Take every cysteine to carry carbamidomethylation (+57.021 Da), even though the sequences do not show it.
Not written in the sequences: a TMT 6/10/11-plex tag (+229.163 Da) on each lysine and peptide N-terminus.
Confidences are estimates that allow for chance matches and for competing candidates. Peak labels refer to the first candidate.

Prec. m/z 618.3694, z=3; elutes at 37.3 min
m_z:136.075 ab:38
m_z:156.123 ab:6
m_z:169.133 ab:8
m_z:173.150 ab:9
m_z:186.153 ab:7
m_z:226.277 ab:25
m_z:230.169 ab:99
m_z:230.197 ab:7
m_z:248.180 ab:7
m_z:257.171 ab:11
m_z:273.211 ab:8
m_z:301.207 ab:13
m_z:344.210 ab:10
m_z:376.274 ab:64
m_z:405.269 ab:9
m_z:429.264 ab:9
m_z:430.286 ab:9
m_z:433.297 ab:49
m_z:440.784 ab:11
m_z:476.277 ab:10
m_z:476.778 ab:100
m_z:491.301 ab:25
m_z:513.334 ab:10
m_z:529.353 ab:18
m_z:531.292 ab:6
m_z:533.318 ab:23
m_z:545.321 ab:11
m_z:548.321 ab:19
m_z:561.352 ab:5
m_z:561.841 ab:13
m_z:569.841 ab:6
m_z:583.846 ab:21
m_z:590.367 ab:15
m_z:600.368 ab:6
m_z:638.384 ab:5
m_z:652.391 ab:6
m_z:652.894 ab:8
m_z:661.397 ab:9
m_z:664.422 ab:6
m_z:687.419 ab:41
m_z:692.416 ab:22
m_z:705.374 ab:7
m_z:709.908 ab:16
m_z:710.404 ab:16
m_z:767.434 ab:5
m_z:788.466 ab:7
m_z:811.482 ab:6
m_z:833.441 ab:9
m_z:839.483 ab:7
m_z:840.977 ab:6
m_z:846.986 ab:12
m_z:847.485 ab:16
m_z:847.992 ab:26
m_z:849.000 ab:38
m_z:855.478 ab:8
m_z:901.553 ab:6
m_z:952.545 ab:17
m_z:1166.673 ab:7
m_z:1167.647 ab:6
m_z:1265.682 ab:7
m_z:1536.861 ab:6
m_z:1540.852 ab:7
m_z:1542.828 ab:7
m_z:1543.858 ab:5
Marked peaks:
y(1) 376.274
y(2) 491.301
y(3) 590.367
y(4) 687.419
y(4)^2+ 344.210
y(5) 788.466
y(6) 901.553
b(4) 952.545
b(4)^2+ 476.778
b(5)^2+ 533.318
b(6) 1166.673
b(6)^2+ 583.846
imm Y 136.075
whole tag 230.169
Best hit: KSYDLTPVDK (confident, 99%)
PTMs: only the fixed ones
Calculated monoisotopic mass: 1852.0914 Da
Mass error: -2.7 ppm
Matched intensity: 46%
Measured neutral mass: 1852.086 Da
Residues the ladder does not order: K1-D4

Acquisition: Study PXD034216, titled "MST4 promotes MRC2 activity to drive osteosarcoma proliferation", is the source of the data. The material is from Homo sapiens. Sample details: strain: SaOS-2; material: osteosarcoma cells; tmt mix: MST4 overexpression and empty vector control, three replicates each. Protease for the digest: trypsin. Mass spectrometer Orbitrap Fusion, fragmentation HCD.